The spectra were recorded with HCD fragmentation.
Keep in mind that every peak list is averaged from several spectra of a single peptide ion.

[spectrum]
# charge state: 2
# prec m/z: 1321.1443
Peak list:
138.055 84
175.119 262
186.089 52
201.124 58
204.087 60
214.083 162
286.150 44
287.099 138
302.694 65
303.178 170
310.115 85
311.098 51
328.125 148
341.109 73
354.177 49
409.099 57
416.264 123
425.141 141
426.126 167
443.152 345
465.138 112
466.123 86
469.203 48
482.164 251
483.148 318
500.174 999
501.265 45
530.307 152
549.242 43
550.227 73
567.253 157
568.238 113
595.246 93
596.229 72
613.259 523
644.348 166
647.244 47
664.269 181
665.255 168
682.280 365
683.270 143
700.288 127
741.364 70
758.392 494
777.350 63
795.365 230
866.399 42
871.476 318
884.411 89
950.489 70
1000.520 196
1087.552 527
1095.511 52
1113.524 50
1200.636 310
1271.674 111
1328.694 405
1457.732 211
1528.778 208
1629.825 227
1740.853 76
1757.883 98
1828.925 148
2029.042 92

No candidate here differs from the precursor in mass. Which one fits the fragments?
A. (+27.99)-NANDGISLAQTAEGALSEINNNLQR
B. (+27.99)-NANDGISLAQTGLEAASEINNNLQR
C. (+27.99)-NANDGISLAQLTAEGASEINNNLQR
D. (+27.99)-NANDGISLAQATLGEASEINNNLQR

The answer is (+27.99)-NANDGISLAQTAEGALSEINNNLQR, option A.

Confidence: 0.99
Peak labels: y1 (175.119), a2 (186.089), int. IS (201.124), b2 (214.083), y2-NH3 (286.150), int. NDG (287.099), y2 (303.178), b3-H2O (310.115), b3-NH3 (311.098), b3 (328.125), y3 (416.264), b4-H2O (425.141), b4-NH3 (426.126), b4 (443.152), b5-H2O (482.164), b5-NH3 (483.148), b5 (500.174), y4 (530.307), b6-H2O (595.246), b6-NH3 (596.229), b6 (613.259), y5 (644.348), b7-H2O (682.280), b7-NH3 (683.270), b7 (700.288), y6-NH3 (741.364), y6 (758.392), b8-H2O (795.365), b9-H2O (866.399), y7 (871.476), b9 (884.411), y8 (1000.520), y9 (1087.552), b11-H2O (1095.511), b11 (1113.524), y10 (1200.636), y11 (1271.674), y12 (1328.694), y13 (1457.732), y14 (1528.778), y15 (1629.825), y16-NH3 (1740.853), y16 (1757.883), y17 (1828.925), y19 (2029.042)